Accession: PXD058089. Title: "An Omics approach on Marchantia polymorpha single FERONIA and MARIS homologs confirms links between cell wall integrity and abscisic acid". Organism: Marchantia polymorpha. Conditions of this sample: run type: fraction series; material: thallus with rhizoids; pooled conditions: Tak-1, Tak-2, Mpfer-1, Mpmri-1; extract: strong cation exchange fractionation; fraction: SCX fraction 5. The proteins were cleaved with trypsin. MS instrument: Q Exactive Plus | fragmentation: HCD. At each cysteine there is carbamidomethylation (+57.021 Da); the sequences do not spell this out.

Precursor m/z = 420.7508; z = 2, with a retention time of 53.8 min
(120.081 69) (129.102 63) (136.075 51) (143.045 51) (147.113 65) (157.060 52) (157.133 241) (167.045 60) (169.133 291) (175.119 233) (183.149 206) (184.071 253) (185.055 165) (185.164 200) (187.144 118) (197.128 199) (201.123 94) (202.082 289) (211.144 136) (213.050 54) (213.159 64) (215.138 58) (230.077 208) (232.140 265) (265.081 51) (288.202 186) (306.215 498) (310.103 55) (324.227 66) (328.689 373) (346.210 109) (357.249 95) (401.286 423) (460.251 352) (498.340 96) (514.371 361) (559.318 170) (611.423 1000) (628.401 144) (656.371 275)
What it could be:
#1 NDPLLLR (firm, 99%)
Modified residues: none
Molecular formula: C37H65N11O11
Share of listed intensity explained: 48%
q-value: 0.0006
Protein: Uroporphyrinogen decarboxylase (MARPO_0015s0009, A0A2R6XGG6)
Protein positions: 71-77
Order not shown by the fragments: N1-D2
Assignments: 611.423: y5, 306.215: y5²⁺, 401.286: y3, 514.371: y4, 202.082: a2, 175.119: y1, 230.077: b2, 183.149: internal-PL-CO, 288.202: y2, 211.144: internal-PL, 324.227: internal-PLL, 310.103: b3-NH3, 213.050: b2-NH3